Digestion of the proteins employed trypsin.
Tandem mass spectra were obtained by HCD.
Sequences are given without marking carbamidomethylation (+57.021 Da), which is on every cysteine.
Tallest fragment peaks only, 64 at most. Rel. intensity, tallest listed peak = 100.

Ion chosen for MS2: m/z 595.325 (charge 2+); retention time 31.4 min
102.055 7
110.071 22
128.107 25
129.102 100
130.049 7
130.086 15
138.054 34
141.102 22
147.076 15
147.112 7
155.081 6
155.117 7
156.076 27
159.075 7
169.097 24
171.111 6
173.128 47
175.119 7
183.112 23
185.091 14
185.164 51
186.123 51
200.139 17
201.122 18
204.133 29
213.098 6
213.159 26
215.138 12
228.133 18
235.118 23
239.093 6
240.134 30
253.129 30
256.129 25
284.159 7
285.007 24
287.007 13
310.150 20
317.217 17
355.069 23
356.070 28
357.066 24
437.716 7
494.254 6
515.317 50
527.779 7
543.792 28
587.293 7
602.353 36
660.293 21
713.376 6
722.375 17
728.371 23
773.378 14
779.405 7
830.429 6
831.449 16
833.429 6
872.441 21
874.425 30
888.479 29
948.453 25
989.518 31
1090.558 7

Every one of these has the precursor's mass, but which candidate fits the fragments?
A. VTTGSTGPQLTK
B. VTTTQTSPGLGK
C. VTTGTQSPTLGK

The answer is C.

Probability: 99%
Peaks accounted for:
ion	m/z
y1+	147.112
y2+	204.133
y3+	317.217
y5+	515.317
y6+	602.353
y8+	831.449
y9+	888.479
y10+	989.518
y11+	1090.558
b2+	201.122
y1-H2O+	129.102
y1-NH3+	130.086
y2-H2O+	186.123
y7-NH3+	713.376
b2-H2O+	183.112
b3-H2O+	284.159
a2+	173.128